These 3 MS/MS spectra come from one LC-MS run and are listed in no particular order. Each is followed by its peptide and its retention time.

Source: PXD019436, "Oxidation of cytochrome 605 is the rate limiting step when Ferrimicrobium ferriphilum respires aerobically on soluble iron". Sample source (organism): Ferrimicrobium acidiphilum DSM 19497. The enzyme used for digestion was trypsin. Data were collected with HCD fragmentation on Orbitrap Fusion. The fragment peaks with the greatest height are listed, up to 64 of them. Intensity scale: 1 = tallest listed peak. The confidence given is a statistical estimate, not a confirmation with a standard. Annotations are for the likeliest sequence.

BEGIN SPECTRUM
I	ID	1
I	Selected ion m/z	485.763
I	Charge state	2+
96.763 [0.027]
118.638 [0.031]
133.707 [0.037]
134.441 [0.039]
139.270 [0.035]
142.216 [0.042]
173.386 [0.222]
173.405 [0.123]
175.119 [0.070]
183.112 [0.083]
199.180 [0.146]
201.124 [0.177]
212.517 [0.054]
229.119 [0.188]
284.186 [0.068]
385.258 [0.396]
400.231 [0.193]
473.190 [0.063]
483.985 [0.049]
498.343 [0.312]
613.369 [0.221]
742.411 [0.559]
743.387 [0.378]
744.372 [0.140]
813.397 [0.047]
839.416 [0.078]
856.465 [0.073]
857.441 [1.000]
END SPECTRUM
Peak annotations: y(1)+ = 175.119, y(3)+ = 385.258, y(4)+ = 498.343, y(5)+ = 613.369, y(6)+ = 742.411, y(7)+ = 857.441, b(2)+ = 229.119, b(4)+ = 473.190, a(2)+ = 201.124
Leading candidate: IN(+0.98)EDIPLR
Match confidence: 99%
Not ruled out: none found
RT (min): 29.2

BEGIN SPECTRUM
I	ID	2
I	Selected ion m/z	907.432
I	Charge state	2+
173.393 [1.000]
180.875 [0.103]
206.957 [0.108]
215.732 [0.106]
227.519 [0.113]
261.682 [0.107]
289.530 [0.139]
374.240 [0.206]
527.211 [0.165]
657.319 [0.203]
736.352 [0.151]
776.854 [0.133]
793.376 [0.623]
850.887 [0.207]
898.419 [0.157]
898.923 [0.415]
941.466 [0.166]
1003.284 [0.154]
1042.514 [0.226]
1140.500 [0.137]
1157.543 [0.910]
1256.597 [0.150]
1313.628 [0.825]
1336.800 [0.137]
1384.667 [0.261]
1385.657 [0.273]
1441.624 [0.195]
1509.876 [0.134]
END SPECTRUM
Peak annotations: y(3)+ = 374.240, y(8)+ = 941.466, y(9)+ = 1042.514, y(10)+ = 1157.543, y(11)+ = 1256.597, y(12)+ = 1313.628, y(13)+ = 1384.667, y(14)++ = 736.352, y(15)++ = 793.376, y(16)++ = 850.887, b(7)+ = 657.319, prec-H2O++ = 898.419, prec-NH3++ = 898.923
Leading candidate: IDNSAGVDTSDHEVNIK
Match confidence: 99%
Not ruled out: none found
RT (min): 24.2

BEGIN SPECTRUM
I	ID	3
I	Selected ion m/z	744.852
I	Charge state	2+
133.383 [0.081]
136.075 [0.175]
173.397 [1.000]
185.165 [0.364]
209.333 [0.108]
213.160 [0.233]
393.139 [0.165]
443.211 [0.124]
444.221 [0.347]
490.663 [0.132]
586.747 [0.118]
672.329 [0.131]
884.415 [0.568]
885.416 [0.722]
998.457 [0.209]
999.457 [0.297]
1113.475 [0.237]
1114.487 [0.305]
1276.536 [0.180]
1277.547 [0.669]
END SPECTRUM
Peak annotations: y(4)+ = 444.221, y(6)+ = 672.329, y(8)+ = 884.415, y(9)+ = 998.457, y(10)+ = 1113.475, y(11)+ = 1276.536, b(2)+ = 213.160, a(2)+ = 185.165, int. YDN = 393.139, immonium Y = 136.075, y(10)+ iso1 = 1114.487
Leading candidate: VLYDNPN(+0.98)EVGPDR
Match confidence: 98%
Not ruled out: none found
RT (min): 27.9